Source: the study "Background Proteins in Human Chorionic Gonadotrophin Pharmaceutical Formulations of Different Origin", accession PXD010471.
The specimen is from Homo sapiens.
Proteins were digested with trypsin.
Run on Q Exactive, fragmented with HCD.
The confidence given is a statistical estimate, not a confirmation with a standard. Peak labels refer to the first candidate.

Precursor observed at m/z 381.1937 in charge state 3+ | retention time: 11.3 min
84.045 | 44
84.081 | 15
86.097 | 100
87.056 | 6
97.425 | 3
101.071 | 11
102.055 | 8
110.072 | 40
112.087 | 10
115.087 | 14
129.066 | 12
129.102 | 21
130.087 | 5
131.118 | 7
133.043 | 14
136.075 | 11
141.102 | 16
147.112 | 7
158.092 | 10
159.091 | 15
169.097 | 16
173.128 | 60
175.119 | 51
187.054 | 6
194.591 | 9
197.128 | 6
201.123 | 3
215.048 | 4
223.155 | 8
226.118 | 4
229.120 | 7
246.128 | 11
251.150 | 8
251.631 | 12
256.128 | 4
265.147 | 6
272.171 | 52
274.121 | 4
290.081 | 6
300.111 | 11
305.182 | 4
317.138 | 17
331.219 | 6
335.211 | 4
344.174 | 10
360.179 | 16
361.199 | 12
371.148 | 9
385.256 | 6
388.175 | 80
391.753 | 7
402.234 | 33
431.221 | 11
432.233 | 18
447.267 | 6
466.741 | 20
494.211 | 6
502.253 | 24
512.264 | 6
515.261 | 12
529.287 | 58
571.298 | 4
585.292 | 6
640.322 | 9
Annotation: y1 = 175.119 | y2 = 361.199 | y3 = 432.233 | y4 = 529.287 | y4^2+ = 265.147 | b2 = 317.138 | b3 = 388.175 | b3^2+ = 194.591 | y1-NH3 = 158.092 | y2-NH3 = 344.174 | y4-NH3 = 512.264 | y5-NH3 = 640.322 | b2-NH3 = 300.111 | b3-NH3 = 371.148 | a1 = 133.043 | a3 = 360.179 | immonium Q-NH3 = 84.045 | immonium Q = 101.071 | immonium R-NH3 = 112.087 | immonium W = 159.091
Candidates:
- C(+57.02)RAPQPAWR (firm)
Monoisotopic mass: 1140.5611 Da
Share of listed intensity explained: 40%
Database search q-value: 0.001
Measured neutral mass: 1140.559 Da
Order not fixed by the main ion series: C1-R2, P4-Q5